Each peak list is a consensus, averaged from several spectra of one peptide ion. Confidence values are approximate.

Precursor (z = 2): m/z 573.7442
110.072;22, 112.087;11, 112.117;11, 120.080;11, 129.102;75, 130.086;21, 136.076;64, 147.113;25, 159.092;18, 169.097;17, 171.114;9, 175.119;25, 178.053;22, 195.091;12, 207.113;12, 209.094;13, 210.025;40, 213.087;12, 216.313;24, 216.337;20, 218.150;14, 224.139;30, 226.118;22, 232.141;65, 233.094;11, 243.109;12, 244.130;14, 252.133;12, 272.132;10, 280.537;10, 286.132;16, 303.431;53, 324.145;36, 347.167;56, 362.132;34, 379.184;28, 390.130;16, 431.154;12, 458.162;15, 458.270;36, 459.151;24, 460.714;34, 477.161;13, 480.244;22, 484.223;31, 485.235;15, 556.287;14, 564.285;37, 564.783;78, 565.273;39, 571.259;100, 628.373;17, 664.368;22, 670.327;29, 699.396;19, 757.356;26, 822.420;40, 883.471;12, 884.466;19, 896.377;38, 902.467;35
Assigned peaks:
immonium H	110.072
immonium R-NH3	112.087
immonium Y	136.076
y1	175.119
y2	232.141
y5 2+	286.132
y3	347.167
a3	362.132
y7 2+	379.184
b3	390.130
b4-H2O	459.151
y8 2+	460.714
b4	477.161
y4	484.223
y4 isotope	485.235
y5	571.259
y6	670.327
y7	757.356
Proposed sequence: Q(-17.03)N(+0.98)YSVSHN(+0.98)GR
Assignment confidence: high
Modified residues: cyclisation to pyroglutamate on Q1, deamidation on N2 and deamidation on N8
Molecular formula: C47H67N15O19
Share of listed intensity explained: 37%
Protein: Colicin I receptor (cirA, P17315)
Location: 275-284

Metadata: Organism: Escherichia coli. The fragmentation method was HCD.